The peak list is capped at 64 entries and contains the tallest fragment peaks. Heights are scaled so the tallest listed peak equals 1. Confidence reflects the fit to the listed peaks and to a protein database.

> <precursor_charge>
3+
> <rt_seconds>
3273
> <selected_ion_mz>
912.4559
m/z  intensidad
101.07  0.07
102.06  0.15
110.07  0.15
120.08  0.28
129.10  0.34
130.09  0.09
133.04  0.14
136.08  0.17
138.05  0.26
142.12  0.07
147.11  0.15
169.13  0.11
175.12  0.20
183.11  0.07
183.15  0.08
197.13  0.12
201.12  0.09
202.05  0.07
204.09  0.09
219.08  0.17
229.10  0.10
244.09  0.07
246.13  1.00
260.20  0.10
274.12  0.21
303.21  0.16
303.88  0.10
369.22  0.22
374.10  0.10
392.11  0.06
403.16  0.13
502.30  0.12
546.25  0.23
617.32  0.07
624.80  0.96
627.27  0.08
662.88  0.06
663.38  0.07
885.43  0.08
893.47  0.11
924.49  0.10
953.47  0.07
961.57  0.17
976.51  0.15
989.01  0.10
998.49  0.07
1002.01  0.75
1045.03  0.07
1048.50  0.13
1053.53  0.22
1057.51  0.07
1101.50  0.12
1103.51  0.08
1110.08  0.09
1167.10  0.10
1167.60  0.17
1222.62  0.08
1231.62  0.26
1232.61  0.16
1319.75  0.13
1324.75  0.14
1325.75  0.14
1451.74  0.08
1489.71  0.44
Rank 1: C(+57.02)IENLEELQSLRELDLYDNQIK
P(correct): 99%
Chemical formula: C117H191N31O42S
Calculated mass: 2734.3484 Da
Share of listed intensity explained: 39%
Bond coverage: 11 of 21
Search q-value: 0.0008
Protein match: Protein phosphatase 1 regulatory subunit 7 (PPP1R7, Q15435)
Organism: Homo sapiens
Precursor neutral mass: 2734.346 Da
Stretches of unproven order: C1-I2, L8-D15, L16-Y17, N19-Q20
Fragment ions: 147.11 y1+ +K | 260.20 y2+ +I | 502.30 y4+ +NQ | 617.32 y5+ +D | 893.47 y7+ +LY | 924.49 y15++ | 989.01 y16++ +E | 1053.53 y17++ +E | 1110.08 y18++ +L | 1167.10 y19++ +N | 1231.62 y20++ +E | 274.12 b2+ +C(+57.02)I | 403.16 b3+ +E | 129.10 y1-H2O+ | 130.09 y1-NH3+ | 1232.61 y10-H2O+ | 1045.03 y17-NH3++ | 1222.62 y20-H2O++ | 133.04 a1+ | 246.13 a2+ | 101.07 Imm-Q | 102.06 Imm-E | 136.08 Imm-Y | 1167.60 y19++ 13C

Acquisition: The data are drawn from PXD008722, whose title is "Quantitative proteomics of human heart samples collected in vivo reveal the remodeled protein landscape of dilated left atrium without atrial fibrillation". The sample was taken from Homo sapiens. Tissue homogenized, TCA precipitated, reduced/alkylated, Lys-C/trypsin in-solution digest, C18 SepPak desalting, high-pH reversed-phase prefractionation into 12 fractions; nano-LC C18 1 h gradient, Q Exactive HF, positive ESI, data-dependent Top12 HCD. The sample: material: right atrium biopsy; clinical group: mitral valve regurgitation; fraction: 2. Proteins were subjected to digestion with trypsin. Fragmentation | HCD.